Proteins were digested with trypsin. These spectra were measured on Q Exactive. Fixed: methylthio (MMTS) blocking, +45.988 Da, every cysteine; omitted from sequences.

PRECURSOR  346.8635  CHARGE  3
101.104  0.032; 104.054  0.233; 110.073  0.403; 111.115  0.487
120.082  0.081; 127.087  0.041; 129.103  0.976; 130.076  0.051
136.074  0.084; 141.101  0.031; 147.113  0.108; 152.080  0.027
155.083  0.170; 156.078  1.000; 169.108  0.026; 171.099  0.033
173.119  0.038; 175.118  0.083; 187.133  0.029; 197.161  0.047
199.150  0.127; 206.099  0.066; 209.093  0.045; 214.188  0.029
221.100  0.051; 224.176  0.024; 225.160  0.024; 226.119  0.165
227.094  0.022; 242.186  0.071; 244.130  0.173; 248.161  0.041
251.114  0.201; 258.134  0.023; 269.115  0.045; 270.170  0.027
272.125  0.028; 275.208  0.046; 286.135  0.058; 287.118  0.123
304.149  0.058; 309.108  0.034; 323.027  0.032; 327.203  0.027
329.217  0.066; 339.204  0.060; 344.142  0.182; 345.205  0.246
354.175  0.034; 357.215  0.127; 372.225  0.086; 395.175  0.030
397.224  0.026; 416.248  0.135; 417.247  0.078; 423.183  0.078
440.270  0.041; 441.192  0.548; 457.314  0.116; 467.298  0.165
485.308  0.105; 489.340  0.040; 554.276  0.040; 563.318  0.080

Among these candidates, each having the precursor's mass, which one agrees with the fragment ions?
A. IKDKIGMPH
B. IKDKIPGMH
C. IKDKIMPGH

B fits best.

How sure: 99%
Peak annotations:
- 104.054: Imm-M
- 110.073: Imm-H
- 127.087: internal-PG-CO
- 155.083: internal-PG
- 156.078: y1
- 221.100: y4²⁺
- 224.176: b2-H2O
- 225.160: b2-NH3
- 242.186: b2
- 244.130: internal-KD
- 287.118: y2
- 329.217: a3
- 339.204: b3-H2O
- 344.142: y3
- 357.215: b3
- 372.225: internal-KDK
- 423.183: y4-H2O
- 441.192: y4
- 457.314: a4
- 467.298: b4-H2O
- 485.308: b4
- 554.276: y5